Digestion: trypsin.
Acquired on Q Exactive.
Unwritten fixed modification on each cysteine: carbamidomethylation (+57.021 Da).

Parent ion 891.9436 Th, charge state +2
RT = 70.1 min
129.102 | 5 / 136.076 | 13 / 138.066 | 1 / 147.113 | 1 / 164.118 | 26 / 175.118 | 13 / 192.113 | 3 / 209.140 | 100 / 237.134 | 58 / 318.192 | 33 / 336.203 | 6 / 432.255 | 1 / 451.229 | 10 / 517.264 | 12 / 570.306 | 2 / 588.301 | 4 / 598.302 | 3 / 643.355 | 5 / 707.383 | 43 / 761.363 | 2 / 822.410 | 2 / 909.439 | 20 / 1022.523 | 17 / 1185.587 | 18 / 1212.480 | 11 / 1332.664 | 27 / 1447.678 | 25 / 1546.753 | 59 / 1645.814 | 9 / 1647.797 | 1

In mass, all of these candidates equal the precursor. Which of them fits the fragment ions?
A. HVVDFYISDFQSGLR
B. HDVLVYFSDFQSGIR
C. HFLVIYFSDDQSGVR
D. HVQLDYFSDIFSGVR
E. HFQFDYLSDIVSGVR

Answer A: HVVDFYISDFQSGLR. Per candidate, the matched b and y ions number 16 for A, 6 for B, 2 for C, 4 for D and 2 for E.

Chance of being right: 99%
What each peak is:
  136.076 Imm-Y
  175.118 y1
  209.140 a2
  237.134 b2
  318.192 b3-H2O
  336.203 b3
  432.255 y4
  451.229 b4
  570.306 a5
  598.302 b5
  707.383 y6
  761.363 b6
  822.410 y7
  909.439 y8
  1022.523 y9
  1185.587 y10
  1332.664 y11
  1447.678 y12
  1546.753 y13
  1645.814 y14